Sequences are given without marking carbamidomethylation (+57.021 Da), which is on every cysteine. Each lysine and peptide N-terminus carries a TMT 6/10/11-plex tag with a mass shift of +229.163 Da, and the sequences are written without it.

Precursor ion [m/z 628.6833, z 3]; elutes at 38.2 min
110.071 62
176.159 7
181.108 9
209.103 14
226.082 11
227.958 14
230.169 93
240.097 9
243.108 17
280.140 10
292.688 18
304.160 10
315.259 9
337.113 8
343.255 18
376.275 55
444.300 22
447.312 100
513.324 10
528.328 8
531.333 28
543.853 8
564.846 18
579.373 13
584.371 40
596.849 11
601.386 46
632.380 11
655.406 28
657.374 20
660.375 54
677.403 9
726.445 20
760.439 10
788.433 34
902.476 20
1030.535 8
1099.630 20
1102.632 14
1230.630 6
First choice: LTSEQNQQAAHAK (0.99)
Calculated monoisotopic mass: 1883.0267 Da; Mass error: +0.7 ppm; Matched intensity: 75%; Taxon: Drosophila melanogaster; Precursor neutral mass: 1883.028 Da
What each peak is:
- 110.071: imm. H
- 181.108: internal-AH-CO
- 209.103: internal-AH
- 230.169: tag ion
- 243.108: internal-QN
- 280.140: internal-AAH
- 292.688: y3^2
- 315.259: a1
- 343.255: b1
- 376.275: y1
- 444.300: b2
- 447.312: y2
- 513.324: b3-H2O
- 531.333: b3
- 584.371: y3
- 632.380: a4
- 655.406: y4
- 660.375: b4
- 726.445: y5
- 760.439: a5
- 788.433: b5
- 902.476: b6
- 1030.535: b7

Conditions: Sample origin: Drosophila melanogaster. Sample conditions: material: embryos; time: 18-24 h after egg laying; extract: anti-HA immunoprecipitation; mixed conditions: BRWD3-HA IP and Oregon-R control IP, 3 replicates each. Digest: trypsin. For these measurements the instrument was Orbitrap Fusion and fragmentation was done by HCD.